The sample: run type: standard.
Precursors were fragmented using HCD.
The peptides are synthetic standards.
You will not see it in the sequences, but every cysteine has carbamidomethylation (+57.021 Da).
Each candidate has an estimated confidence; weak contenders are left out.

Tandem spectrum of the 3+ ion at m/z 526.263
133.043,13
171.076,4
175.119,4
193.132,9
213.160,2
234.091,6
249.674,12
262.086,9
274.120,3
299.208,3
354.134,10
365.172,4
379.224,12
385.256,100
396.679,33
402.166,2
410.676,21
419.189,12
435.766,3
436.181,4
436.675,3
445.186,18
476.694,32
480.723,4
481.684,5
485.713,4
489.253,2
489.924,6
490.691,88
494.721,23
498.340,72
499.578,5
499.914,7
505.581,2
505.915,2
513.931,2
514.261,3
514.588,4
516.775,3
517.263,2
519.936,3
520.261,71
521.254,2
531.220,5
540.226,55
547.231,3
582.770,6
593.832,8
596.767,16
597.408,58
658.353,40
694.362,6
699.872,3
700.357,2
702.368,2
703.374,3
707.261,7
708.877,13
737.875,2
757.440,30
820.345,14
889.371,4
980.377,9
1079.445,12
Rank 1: CTERCLCVLPLR
Estimated confidence: high
Not ruled out: nothing close
Chemical formula: C64H113N21O19S3; Intensity explained: 77%; Observed mass: 1575.767 Da; Order taken from the database: P10-L11
Peaks accounted for:
a1: 133.043
y1: 175.119
y3(2+): 193.132
VL internal: 213.160
a2: 234.091
y4(2+): 249.674
b2: 262.086
b4(2+): 274.120
y5(2+): 299.208
b5(2+): 354.134
y6(2+): 379.224
y3: 385.256
b6-NH3(2+): 402.166
b6(2+): 410.676
y7(2+): 435.766
b7-H2O(2+): 481.684
b7(2+): 490.691
y4: 498.340
precursor-H2O(3+): 520.261
b8-H2O(2+): 531.220
b8(2+): 540.226
b4: 547.231
y9(2+): 593.832
b9(2+): 596.767
y5: 597.408
y10(2+): 658.353
y11-H2O(2+): 699.872
y11-NH3(2+): 700.357
b5: 707.261
y11(2+): 708.877
y6: 757.440
b6: 820.345
b7: 980.377
b8: 1079.445